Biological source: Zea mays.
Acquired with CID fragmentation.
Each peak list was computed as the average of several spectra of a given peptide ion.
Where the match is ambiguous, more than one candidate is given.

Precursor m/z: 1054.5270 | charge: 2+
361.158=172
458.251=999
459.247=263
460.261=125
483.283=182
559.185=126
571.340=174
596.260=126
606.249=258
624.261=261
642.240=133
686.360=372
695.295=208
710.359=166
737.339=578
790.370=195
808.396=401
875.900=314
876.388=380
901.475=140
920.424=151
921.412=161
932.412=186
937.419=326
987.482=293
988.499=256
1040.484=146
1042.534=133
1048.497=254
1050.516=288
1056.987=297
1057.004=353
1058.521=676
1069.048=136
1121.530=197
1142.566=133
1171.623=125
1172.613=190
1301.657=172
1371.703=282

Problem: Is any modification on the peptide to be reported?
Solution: No reportable modification.

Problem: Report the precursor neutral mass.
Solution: Neutral mass = 2 × (m/z − 1.00728) = 2107.039 Da.

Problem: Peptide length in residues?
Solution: 19 residues.

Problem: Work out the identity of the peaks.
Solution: {"458.251": "y4", "1058.521": "y10", "737.339": "b6", "808.396": "b7", "686.360": "y6", "937.419": "b8", "987.482": "y9", "1050.516": "b9", "1371.703": "y13", "459.247": "y4 iso1", "624.261": "b5", "606.249": "b5-H2O", "988.499": "y9 iso1", "1121.530": "b10", "790.370": "b7-H2O", "571.340": "y5", "1040.484": "y10-H2O", "596.260": "a5", "1171.623": "y11"}

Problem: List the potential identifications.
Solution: LMESYLAEIASDVDLPVDK
Estimated confidence: 0.99